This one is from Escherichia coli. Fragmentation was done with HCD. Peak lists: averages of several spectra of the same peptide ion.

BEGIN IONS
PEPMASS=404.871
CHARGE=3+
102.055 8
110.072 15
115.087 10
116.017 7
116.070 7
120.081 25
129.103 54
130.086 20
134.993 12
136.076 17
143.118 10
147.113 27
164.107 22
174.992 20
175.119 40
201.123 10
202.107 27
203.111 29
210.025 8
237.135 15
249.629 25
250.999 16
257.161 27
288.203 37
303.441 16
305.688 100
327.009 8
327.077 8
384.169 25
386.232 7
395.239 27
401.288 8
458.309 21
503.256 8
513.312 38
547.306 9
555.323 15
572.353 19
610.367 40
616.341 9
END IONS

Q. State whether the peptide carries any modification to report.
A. Yes - oxidation on M3 and carbamidomethylation on C5.

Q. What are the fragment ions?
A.
ion	m/z
y1+ +R	175.119
y2+ +L	288.203
y3+ +I	401.288
y4+ +G	458.309
y5+ +N	572.353
b2+ +VH	237.135
b3+ +M[Oxidation]	384.169
y5-NH3+	555.323
imm(H)	110.072

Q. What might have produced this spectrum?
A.
1) VHM[Oxidation]PC[Carbamidomethyl]NGILR [secure, 99%]

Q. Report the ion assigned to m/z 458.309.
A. Peak at m/z 458.309, assigned y4+: the last 4 residues (GILR), charge 1+.

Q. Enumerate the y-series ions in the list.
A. y1, y2, y3, y4 and y5.

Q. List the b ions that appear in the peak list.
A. b2 and b3.

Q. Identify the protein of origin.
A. Phosphatidylserine decarboxylase proenzyme (psd, P0A8K1), residues 146 to 155.